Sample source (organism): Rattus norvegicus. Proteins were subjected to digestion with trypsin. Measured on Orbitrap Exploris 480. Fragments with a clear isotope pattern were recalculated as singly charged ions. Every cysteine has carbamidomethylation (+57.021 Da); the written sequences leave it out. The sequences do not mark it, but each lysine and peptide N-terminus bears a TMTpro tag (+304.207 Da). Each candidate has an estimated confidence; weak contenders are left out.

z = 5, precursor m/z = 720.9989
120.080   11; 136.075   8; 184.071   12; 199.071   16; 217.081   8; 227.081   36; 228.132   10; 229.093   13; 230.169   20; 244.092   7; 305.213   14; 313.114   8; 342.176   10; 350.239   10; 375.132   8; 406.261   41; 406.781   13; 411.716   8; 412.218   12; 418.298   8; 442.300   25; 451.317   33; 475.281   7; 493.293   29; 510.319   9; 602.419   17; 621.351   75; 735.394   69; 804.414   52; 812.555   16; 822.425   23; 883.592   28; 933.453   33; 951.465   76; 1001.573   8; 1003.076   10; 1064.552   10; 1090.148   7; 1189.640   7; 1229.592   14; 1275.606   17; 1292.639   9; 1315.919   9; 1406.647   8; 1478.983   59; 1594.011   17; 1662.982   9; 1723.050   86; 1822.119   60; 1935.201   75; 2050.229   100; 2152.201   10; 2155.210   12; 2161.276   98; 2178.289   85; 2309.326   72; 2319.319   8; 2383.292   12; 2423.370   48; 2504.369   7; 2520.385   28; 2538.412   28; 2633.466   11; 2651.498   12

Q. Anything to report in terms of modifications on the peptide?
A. No, none to report.

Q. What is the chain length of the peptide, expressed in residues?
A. Residues: 20.

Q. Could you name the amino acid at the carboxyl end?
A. The residue is lysine (K).

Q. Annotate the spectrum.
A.
451.317  y1 +K
1315.919  y3 +KK
1478.983  y4 +Y
1594.011  y5 +D
1723.050  y6 +E
1822.119  y7 +V
1935.201  y8 +L
2050.229  y9 +D
2178.289  y10 +Q
2309.326  y11 +M
2423.370  y12 +N
406.261  b1 +T
493.293  b2 +S
621.351  b3 +Q
735.394  b4 +N
822.425  b5 +S
951.465  b6 +E
1064.552  b7 +L
1292.639  b9 +NN
2161.276  y10-17
2520.385  y13-17
2633.466  y14-17
475.281  b2-18
804.414  b5-18
933.453  b6-18
1275.606  b9-17
1406.647  b10-17
199.071  int(SE-18)
217.081  int(SE)
228.132  int(LN)
229.093  int(NN)
244.092  int(QD)
342.176  int(LNN)
375.132  int(MQD)
136.075  imm Y
305.213  whole tag

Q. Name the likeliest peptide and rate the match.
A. TSQNSELNNMQDLVEDYKKK (very strong, 99%)

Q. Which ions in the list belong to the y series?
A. y1, y3, y4, y5, y6, y7, y8, y9, y10, y11 and y12.

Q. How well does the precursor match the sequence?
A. The m/z should be 720.9995 in theory, so the error is -0.8 ppm.